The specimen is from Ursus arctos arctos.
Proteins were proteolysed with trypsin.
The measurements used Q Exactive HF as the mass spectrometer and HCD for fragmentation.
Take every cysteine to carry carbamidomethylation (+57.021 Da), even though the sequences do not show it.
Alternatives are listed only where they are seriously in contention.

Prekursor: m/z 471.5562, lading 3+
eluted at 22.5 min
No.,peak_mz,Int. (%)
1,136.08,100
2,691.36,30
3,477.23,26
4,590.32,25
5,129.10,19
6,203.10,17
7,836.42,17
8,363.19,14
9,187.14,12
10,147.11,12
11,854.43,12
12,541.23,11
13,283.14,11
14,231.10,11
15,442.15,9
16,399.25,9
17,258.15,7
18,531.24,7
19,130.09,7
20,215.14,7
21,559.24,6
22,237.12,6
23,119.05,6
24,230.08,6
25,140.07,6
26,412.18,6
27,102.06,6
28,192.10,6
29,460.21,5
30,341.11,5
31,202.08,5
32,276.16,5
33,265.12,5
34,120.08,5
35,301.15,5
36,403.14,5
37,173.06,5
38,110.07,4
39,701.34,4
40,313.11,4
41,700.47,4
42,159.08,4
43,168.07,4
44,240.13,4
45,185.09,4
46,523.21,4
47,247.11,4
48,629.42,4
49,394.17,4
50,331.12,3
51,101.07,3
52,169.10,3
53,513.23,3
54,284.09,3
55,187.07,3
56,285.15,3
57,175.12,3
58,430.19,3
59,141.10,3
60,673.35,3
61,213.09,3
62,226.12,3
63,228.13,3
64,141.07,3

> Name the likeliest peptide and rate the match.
{"TEGDGVYTLNSEK": "99%"}

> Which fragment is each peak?
102.06 [immonium E] | 129.10 [y1-H2O] | 130.09 [y1-NH3] | 136.08 [immonium Y] | 147.11 [y1] | 159.08 [internal-EG-CO] | 173.06 [internal-GD] | 187.07 [internal-EG] | 187.14 [internal-TL-CO] | 202.08 [internal-NS] | 203.10 [a2] | 213.09 [b2-H2O] | 215.14 [internal-TL] | 228.13 [internal-LN] | 230.08 [internal-GDG] | 231.10 [b2] | 237.12 [internal-YT-CO] | 247.11 [internal-YT-H2O] | 258.15 [y2-H2O] | 265.12 [internal-YT] | 276.16 [y2] | 313.11 [internal-NSE-H2O] | 331.12 [internal-NSE] | 363.19 [y3] | 403.14 [b4] | 442.15 [b5-H2O] | 460.21 [y4-NH3] | 477.23 [y4] | 531.24 [a6] | 541.23 [b6-H2O] | 559.24 [b6] | 590.32 [y5] | 673.35 [y6-H2O] | 691.36 [y6] | 836.42 [y7-H2O] | 854.43 [y7]

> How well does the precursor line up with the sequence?
The calculated m/z equals 471.5562; accordingly, the error equals 0.0 ppm.